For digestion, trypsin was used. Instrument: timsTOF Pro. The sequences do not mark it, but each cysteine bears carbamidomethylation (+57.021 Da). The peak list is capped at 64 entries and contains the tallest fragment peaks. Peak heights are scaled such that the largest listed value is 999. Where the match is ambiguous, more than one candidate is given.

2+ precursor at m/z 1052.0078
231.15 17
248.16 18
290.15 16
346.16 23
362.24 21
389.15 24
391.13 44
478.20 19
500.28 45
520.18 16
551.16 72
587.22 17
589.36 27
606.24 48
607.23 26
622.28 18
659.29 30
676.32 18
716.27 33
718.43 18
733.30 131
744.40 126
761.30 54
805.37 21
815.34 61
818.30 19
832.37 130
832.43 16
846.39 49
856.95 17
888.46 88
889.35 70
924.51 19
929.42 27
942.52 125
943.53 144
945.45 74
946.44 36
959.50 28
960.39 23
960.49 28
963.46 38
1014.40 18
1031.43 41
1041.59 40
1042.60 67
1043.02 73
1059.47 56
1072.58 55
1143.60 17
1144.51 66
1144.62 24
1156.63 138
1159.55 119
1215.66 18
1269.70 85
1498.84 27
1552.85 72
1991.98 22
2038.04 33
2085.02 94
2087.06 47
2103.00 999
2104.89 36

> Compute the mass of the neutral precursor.
2102.001 Da; that is (m/z − 1.00728) times 2.

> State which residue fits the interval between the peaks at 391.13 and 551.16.
With a residue mass of 160.03, cysteine (C) with carbamidomethylation matches the gap of 160.03.

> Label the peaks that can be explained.
- y2 +DR, 290.15
- y4 +PI, 500.28
- y6 +PF, 744.40
- y8 +GS, 888.46
- y9 +A, 959.50
- y10 +L, 1072.58
- y11 +A, 1143.60
- y16, 1552.85
- y17²⁺ +C, 856.95
- b3 +M[Oxidation]NE, 391.13
- b4 +C, 551.16
- b6 +PL, 761.30
- b7 +G, 818.30
- b8 +A, 889.35
- b9 +A, 960.39
- b10 +A, 1031.43
- b11 +L, 1144.51
- b10-NH3, 1014.40
- precursor, 2103.00
- y9 iso1, 960.49

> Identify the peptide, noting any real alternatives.
1. M[Oxidation]NECPLGAAALAGSPFPIDR (prob. 99%)
Likely interfering peptide: VNMMEQVLDVPQQEVITK [z=2] - y2 248.16, y5 589.36, b6 733.30, b7 832.37, y8 942.52, b8 945.45, y9 1041.59, y10 1156.63, b10 1159.55, y11 1269.70